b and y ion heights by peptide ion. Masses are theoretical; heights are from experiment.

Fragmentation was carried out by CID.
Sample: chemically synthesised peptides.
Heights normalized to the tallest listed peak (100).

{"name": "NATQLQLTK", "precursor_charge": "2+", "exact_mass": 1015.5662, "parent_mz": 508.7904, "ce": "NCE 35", "mzs": [147.113, 186.087, 248.160, 287.135, 361.245, 365.727, 415.194, 416.250, 451.769, 489.303, 528.278, 602.387, 656.336, 730.446, 769.420, 831.493, 870.468, 902.531], "intensities": [1, 17, 5, 4, 10, 1, 7, 100, 7, 23, 6, 11, 6, 21, 6, 92, 7, 1], "assignment": ["y1", "b2", "y2", "b3", "y3", "y6^2", "b4", "y7^2", "y8^2", "y4", "b5", "y5", "b6", "y6", "b7", "y7", "b8", "y8"]}

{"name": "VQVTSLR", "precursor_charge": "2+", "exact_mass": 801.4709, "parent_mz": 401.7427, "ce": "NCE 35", "mzs": [175.119, 228.134, 238.645, 288.179, 288.203, 327.203, 352.208, 375.235, 428.250, 476.283, 515.282, 575.351, 628.366, 703.410], "intensities": [8, 47, 1, 1, 1, 14, 5, 4, 2, 28, 1, 100, 1, 2], "assignment": ["y1", "b2", "y4^2", "y5^2", "y2", "b3", "y6^2", "y3", "b4", "y4", "b5", "y5", "b6", "y6"]}

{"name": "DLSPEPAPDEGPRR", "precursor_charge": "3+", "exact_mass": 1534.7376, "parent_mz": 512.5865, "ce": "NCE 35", "mzs": [175.119, 229.118, 243.151, 307.672, 316.150, 331.220, 365.186, 413.712, 428.273, 449.230, 485.294, 497.757, 542.246, 562.278, 610.805, 614.337, 639.298, 654.321, 681.320, 710.336, 710.863, 729.364, 807.388, 922.415, 1051.458], "intensities": [1, 20, 1, 4, 30, 1, 1, 1, 1, 1, 1, 20, 2, 3, 90, 1, 1, 100, 1, 1, 1, 1, 1, 1, 1], "assignment": ["y1", "b2", "y4^2", "y5^2", "b3", "y2", "y6^2", "y7^2", "y3", "y8^2", "y4", "y9^2", "b5", "y10^2", "y11^2", "y5", "b6", "y12^2", "b13^2", "b7", "y13^2", "y6", "b8", "b9", "b10"]}

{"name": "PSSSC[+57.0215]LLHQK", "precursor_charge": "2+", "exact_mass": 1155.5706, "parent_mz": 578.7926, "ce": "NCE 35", "mzs": [185.092, 272.124, 275.171, 319.703, 359.156, 399.718, 412.230, 441.711, 443.234, 486.750, 505.740, 519.187, 525.314, 530.266, 632.271, 638.398, 745.355, 798.429, 882.414, 885.461, 972.493, 1010.472, 1059.525], "intensities": [14, 6, 32, 1, 10, 4, 81, 6, 10, 61, 41, 8, 49, 64, 15, 30, 32, 34, 100, 34, 68, 35, 36], "assignment": ["b2", "b3", "y2", "y5^2", "b4", "y6^2", "y3", "b8^2", "y7^2", "y8^2", "b9^2", "b5", "y4", "y9^2", "b6", "y5", "b7", "y6", "b8", "y7", "y8", "b9", "y9"]}